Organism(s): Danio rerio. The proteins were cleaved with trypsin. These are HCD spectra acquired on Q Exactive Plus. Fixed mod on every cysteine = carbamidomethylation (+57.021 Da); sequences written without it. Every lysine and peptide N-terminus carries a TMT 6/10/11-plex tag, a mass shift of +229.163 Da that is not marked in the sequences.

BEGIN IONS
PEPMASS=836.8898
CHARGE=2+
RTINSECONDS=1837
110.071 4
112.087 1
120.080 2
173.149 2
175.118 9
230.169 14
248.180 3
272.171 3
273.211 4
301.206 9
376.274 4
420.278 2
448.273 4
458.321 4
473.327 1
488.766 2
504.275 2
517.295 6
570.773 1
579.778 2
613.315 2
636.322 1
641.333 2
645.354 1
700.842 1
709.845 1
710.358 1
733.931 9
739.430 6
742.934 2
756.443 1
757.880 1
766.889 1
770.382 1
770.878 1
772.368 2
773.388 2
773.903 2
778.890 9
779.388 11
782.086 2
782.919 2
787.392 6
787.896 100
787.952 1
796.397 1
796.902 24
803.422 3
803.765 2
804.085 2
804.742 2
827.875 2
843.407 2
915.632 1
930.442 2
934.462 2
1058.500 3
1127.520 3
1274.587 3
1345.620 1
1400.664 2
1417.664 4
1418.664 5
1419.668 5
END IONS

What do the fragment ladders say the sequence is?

Precursor: m/z 836.8898; charge: 2+; neutral mass: 1671.765 Da.

In the y series, reading runs from the C-terminus and begins at water plus a proton (19.018):
y1 175.118: +156.100 = R
y ion 504.275: +329.157 = unidentified residues
y ion 641.333: +137.058 = H
y ion 772.368: +131.035 = M
y ion 843.407: +71.039 = A
y ion 930.442: +87.035 = S
y ion 1058.500: +128.058 = Q
MH+ minus the last y ion: 614.27 = unidentified residues

b ions, from the N-terminus, starting at a proton (1.007):
b1 301.206: +300.199 = A with the terminal +229.16
b2 448.273: +147.067 = F

Between the cleavages of b 448.273 and y 1058.500, by the precursor mass: 167.01 = S(+79.97)

Reading, N- to C-terminus: AFS[Phospho]QSAMH<gap 329.157>R (unresolved stretches are given as masses).

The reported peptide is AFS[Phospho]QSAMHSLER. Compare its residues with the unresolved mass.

- SLE: calculated 329.159, observed 329.157
Whole peptide: calculated 1671.764 Da, measured 1671.765.

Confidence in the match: firm
Peak identities: 175.12 is y(1); 504.28 is y(4); 641.33 is y(5); 772.37 is y(6); 843.41 is y(7); 930.44 is y(8); 1058.50 is y(9); 301.21 is b(1); 448.27 is b(2); 1127.52 is y(10)-98; 1274.59 is y(11)-98; 517.30 is b(3)-98; 645.35 is b(4)-98; 803.42 is b(6)-98; 934.46 is b(7)-98; 579.78 is b(9)-98^2; 636.32 is b(10)-98^2; 1400.66 is b(11)-98; 700.84 is b(11)-98^2; 273.21 is a(1); 420.28 is a(2); 787.90 is parent-98^2; 827.88 is parent-18^2; 110.07 is imm. H; 112.09 is imm. R-17; 120.08 is imm. F; 230.17 is whole tag